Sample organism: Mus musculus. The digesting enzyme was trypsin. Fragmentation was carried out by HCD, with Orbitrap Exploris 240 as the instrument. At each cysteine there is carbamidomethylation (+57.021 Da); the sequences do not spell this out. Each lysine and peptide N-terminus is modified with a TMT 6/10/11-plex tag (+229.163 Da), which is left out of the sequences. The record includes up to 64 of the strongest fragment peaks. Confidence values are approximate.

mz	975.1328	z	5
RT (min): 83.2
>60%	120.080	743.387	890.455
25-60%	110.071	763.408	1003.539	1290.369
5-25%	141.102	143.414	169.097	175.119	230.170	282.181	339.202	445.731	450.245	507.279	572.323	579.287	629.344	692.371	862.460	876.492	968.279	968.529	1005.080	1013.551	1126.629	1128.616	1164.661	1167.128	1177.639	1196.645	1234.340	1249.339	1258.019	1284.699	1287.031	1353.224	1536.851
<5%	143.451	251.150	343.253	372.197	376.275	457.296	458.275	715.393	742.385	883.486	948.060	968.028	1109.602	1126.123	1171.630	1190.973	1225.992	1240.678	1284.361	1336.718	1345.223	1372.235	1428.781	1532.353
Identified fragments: y1 +R 175.119; y4 +AGF 450.245; y5 +E 579.287; y6 +L 692.371; y7 +A 763.408; y8 +L 876.492; y9 +H 1013.551; y9^2 507.279; y10 +I 1126.629; y14 1536.851; y18^2 1126.123; y22^2 1353.224; y25^3 +TYK 1109.602; y26^3 +G 1128.616; y27^3 +F 1177.639; y28^3 +G 1196.645; y29^3 +L 1234.340; y30^3 +A 1258.019; y31^3 +P 1290.369; b1 +L 343.253; b2 +N 457.296; b3 +D 572.323; b4 +G 629.344; b5 +N 743.387; b6 +F 890.455; b7 +I 1003.539; b9 +PA 1171.630; b28^3 1249.339; b29^3 +I 1287.031; a5 715.393; a6 862.460; internal PA-CO 141.102; internal PA 169.097; internal IH 251.150; internal IPA 282.181; internal PALG 339.202; imm H 110.071; imm F 120.080; whole tag 230.170
Top candidate: LNDGNFIPALGFGTYKPEEVNENKPLEAIHLALEAGFR, confident, 99%
Mods: only the fixed ones
Calculated monoisotopic mass: 4870.6266 Da
Matched intensity: 85%
From protein: Aldo-keto reductase family 1, member C19 (Akr1c19, G3X9Y6)
Organism: Mus musculus
Precursor neutral mass: 4870.628 Da
Order taken from the database: T14-K16, P17-V20, N21-K24, P25-A28, A35-F37